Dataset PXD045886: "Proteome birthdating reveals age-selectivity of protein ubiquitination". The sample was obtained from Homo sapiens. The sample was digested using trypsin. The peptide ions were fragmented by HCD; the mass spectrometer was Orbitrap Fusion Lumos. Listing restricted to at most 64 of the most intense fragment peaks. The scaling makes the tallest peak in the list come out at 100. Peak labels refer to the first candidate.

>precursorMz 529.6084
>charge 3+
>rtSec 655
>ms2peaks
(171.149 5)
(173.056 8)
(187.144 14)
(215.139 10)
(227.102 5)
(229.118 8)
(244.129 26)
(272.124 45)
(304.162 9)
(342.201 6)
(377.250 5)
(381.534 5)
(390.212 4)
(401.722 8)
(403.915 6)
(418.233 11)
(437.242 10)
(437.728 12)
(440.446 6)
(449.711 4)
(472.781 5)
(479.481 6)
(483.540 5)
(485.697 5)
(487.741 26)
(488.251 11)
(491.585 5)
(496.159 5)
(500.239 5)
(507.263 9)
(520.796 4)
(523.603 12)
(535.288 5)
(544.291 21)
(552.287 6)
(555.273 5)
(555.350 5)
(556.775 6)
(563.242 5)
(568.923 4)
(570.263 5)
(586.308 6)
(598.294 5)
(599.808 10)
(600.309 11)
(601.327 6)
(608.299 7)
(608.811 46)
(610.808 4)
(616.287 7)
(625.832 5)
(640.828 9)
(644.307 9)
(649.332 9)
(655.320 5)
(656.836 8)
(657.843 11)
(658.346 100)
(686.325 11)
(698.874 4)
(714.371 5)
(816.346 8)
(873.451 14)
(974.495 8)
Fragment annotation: no assignments
Top hit: unidentified